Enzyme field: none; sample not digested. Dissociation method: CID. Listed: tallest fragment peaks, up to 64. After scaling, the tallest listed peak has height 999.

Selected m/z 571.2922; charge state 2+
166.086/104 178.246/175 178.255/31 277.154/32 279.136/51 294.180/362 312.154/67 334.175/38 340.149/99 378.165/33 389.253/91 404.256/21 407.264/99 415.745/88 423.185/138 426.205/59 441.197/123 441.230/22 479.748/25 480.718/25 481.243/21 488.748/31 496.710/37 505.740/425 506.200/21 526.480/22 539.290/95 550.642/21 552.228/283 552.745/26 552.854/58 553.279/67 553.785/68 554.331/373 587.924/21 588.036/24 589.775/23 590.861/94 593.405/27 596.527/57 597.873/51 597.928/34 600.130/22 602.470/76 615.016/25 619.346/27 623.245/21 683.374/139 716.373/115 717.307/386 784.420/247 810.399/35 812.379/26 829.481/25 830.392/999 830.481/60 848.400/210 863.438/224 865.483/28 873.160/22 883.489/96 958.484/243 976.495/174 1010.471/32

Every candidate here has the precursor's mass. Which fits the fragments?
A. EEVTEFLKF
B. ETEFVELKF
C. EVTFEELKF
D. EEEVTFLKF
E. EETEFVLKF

A

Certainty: 0.99
Explained peaks: y1 at 166.086, y2 at 294.180, y3 at 407.264, y4 at 554.331, y5 at 683.374, y6 at 784.420, y7 at 883.489, b7 at 848.400, b8 at 976.495, b8++ at 488.748, y2-NH3 at 277.154, y3-H2O at 389.253, y7-H2O at 865.483, b3-H2O at 340.149, b4-H2O at 441.197, b6-H2O at 717.307, b7-H2O at 830.392, b8-H2O at 958.484, b8-H2O++ at 479.748, int TEF at 378.165